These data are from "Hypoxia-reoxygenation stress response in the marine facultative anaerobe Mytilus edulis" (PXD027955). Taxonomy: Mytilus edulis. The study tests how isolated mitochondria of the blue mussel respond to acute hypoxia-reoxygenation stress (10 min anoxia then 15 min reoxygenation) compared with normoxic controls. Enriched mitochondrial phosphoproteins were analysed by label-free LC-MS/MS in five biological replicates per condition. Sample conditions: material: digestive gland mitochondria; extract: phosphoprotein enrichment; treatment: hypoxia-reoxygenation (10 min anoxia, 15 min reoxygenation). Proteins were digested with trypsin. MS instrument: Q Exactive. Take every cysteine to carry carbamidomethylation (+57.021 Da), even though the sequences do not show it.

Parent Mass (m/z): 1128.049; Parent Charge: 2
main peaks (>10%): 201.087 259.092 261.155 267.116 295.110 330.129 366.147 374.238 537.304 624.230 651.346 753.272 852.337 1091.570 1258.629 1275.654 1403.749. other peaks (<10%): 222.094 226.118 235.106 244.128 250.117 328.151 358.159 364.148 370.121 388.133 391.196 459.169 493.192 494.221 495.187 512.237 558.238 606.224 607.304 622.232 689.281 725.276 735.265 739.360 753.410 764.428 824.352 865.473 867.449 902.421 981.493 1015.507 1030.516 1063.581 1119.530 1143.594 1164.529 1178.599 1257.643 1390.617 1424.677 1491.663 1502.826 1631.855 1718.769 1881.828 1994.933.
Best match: MYAEEEVKPSPETINYLNK (prob. 99%)
Formula: C100H155N23O34S; Calculated monoisotopic mass: 2254.0828 Da; Share of listed intensity explained: 83%; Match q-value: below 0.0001
Interpreted peaks:
y2: 261.155
y3: 374.238
y4: 537.304
y5: 651.346
y6: 764.428
y7: 865.473
y9: 1091.570
y10: 1178.599
y11: 1275.654
y12: 1403.749
y13: 1502.826
y14: 1631.855
b2: 295.110
b3: 366.147
b4: 495.187
b5: 624.230
b6: 753.272
b7: 852.337
b10: 1164.529
b12: 1390.617
b13: 1491.663
b15: 1718.769
b17: 1994.933
y2-NH3: 244.128
y11-H2O: 1257.643
y11-NH3: 1258.629
b5-H2O: 606.224
b6-H2O: 735.265
a2: 267.116
a6: 725.276
a7: 824.352
precursor-NH3++: 1119.530
AE internal: 201.087
YA internal: 235.106
EE internal: 259.092
PET internal: 328.151
AEE internal: 330.129
EEV internal: 358.159
YAE internal: 364.148
EEE-H2O internal: 370.121
EEE internal: 388.133
INY internal: 391.196
AEEE internal: 459.169
YAEE internal: 493.192
PSPET internal: 512.237